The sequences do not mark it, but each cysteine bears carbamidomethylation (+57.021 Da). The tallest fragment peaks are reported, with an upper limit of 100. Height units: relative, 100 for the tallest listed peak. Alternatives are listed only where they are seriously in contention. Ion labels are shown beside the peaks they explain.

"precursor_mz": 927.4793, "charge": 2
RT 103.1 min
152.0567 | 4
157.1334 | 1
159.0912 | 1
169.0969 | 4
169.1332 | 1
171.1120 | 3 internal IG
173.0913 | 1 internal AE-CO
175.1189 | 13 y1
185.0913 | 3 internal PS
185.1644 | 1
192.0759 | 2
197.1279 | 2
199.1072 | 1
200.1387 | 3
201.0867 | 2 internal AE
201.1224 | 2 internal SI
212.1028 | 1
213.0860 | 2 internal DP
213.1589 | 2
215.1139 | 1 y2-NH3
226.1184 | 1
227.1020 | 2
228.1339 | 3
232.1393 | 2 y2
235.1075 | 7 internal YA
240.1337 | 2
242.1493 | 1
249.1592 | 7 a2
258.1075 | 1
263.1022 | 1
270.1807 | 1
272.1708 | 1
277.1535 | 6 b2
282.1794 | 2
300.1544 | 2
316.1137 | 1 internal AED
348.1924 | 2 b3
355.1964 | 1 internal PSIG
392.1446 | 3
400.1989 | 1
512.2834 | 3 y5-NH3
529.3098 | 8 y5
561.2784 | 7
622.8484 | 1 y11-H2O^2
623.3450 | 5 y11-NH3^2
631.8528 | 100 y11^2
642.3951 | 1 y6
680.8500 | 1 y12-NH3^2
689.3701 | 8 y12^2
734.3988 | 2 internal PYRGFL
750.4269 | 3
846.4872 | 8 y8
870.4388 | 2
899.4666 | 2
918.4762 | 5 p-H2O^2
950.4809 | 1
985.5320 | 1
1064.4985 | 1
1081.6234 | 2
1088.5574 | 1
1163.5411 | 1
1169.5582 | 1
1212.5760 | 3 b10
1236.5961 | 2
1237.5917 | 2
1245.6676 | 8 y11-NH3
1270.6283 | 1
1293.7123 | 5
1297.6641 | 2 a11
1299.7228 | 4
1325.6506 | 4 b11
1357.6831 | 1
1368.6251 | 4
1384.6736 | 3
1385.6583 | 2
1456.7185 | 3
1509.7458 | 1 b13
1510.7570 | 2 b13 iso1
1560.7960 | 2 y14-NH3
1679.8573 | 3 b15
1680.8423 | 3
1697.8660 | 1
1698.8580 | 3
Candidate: LYAEDPYRGFLPSIGR (99%)
Modifications: none; Mass error: -1.7 ppm; Explained intensity: 68%; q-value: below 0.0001; Neutral mass: 1852.944 Da; Order taken from the database: L1-Y2, P6-R8, G9-F10, P12-S13

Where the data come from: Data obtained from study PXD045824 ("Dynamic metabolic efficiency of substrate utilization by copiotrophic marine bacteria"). The study covers Alteromonas macleodii and Ruegeria pomeroyi DSS-3. Digestion of the proteins employed trypsin. The instrument used was Orbitrap Fusion.